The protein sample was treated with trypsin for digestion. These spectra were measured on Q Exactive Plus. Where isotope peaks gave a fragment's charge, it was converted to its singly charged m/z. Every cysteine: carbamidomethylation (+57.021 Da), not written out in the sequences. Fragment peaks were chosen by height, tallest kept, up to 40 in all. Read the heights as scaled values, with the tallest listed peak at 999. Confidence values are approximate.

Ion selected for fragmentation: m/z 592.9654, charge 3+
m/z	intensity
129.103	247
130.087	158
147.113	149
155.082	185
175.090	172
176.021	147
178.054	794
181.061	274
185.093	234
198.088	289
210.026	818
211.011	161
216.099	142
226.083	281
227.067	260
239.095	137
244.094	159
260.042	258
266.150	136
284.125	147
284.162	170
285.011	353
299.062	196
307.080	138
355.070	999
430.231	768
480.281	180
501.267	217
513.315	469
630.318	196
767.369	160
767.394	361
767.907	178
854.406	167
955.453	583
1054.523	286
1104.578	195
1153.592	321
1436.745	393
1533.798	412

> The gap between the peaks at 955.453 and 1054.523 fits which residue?
The gap equals 99.070 and corresponds to valine (V), which has a residue mass of 99.068.

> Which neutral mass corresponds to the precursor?
From (m/z − 1.00728) × 3 we get 1775.874 Da.

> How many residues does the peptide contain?
Peptide length = 17 residues.

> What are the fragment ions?
- y1, 147.113
- y4, 430.231
- y5, 501.267
- y6, 630.318
- y7, 767.369
- y8, 854.406
- y9, 955.453
- y10, 1054.523
- y11, 1153.592
- y14, 1436.745
- y15, 1533.798
- b2, 244.094
- y1-18, 129.103
- y1-17, 130.087
- b2-18, 226.083
- b2-17, 227.067
- a2, 216.099
- int(PG), 155.082
- int(PS), 185.093
- int(PSV-18), 266.150
- int(PGE), 284.125
- int(PSV), 284.162
- int(PPSVV), 480.281

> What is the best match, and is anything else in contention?
QDPPSVVVTSHQ(+0.98)APGEK
Probability correct: 99%